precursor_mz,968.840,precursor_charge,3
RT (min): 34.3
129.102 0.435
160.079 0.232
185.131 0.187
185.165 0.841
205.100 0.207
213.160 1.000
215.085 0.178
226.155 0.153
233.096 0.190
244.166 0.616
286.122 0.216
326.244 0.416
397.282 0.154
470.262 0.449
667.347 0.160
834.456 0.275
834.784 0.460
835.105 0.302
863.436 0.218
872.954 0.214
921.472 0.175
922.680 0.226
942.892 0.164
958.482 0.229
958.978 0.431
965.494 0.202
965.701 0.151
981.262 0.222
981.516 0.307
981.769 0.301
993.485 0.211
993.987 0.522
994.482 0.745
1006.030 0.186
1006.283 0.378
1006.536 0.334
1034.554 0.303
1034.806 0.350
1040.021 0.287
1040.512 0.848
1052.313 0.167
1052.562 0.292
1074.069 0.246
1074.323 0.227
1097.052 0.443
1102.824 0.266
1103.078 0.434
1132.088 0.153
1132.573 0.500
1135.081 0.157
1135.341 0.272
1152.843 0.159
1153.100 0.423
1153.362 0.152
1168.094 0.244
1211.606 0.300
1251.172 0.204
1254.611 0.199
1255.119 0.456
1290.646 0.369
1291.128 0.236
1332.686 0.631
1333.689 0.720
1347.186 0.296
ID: IVLASSAAIYGDNPTVPKLETMYPEPK
Match confidence: 90%
PTMs: none
Elemental formula: C132H210N30O41S
Theoretical neutral mass: 2903.4990 Da
Matched intensity: 32%
Bond coverage: 7 of 26
From protein: NAD-dependent epimerase/dehydratase (Amuc_0029, B2UL87)
Taxon: Akkermansia muciniphila
Observed mass: 2903.498 Da
Order taken from the database: I1-V2, S5-Y10, G11-V16, P17-Y23, P24-E25, P26-K27
Annotated peaks: 244.166 [y2] | 470.262 [y4] | 1332.686 [y11] | 958.482 [y17++] | 1254.611 [y23++] | 213.160 [b2] | 326.244 [b3] | 397.282 [b4] | 129.102 [y1-H2O] | 226.155 [y2-H2O] | 185.165 [a2] | 958.978 [y17++ M+1] | 1255.119 [y23++ M+1] | 1333.689 [y11 M+1]

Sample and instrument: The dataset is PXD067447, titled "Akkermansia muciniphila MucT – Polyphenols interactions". The sample derives from Akkermansia muciniphila ATCC BAA-835. Recorded for this sample: strain: MucT (ATCC BAA-835); material: cells; medium: basal medium; treatment: vehicle control; time: 21 h. The digestion used trypsin. The instrument was Orbitrap Exploris 480, and the fragmentation method was HCD.